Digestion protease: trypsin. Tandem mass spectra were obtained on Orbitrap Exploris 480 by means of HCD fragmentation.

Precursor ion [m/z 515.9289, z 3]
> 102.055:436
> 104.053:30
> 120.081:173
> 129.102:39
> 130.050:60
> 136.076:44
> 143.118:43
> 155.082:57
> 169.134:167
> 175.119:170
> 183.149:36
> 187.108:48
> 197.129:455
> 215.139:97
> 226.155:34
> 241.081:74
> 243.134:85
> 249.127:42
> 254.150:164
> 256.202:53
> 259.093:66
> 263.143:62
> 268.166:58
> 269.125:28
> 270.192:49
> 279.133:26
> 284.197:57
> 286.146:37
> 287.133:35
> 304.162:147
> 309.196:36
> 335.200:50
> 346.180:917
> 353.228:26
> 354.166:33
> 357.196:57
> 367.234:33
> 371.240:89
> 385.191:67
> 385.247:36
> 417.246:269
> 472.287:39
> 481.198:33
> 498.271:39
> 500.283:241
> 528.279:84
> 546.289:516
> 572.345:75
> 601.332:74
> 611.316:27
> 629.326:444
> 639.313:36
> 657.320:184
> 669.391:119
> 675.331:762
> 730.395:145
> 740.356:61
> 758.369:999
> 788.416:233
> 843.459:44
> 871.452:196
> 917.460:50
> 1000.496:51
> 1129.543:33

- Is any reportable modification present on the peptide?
  No, there is none to report.

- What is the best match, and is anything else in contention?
  1. RITEEELEELER [very strong, 99%]

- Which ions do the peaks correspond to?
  {"175.119": "y1", "304.162": "y2", "417.246": "y3", "546.289": "y4", "675.331": "y5", "788.416": "y6", "917.460": "y7", "270.192": "b2", "371.240": "b3", "500.283": "b4", "629.326": "b5", "758.369": "b6", "871.452": "b7", "1000.496": "b8", "1129.543": "b9", "287.133": "y2-NH3", "528.279": "y4-H2O", "657.320": "y5-H2O", "353.228": "b3-H2O", "611.316": "b5-H2O", "740.356": "b6-H2O", "472.287": "a4", "601.332": "a5", "843.459": "a7", "197.129": "internal-IT-H2O", "215.139": "internal-IT", "241.081": "internal-EE-H2O", "243.134": "internal-EL", "259.093": "internal-EE", "102.055": "immonium E"}

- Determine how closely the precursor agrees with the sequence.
  Calc. m/z 515.9300, error -2.2 ppm.

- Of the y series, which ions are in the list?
  y1, y2, y3, y4, y5, y6 and y7.

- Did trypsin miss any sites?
  Missed sites: 1, after R1.

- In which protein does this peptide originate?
  DNA-binding transcriptional regulator, GntR family (SAMN02745219_00758, A0A1M6CUF7, Desulfofundulus thermosubterraneus), residues 108 to 119.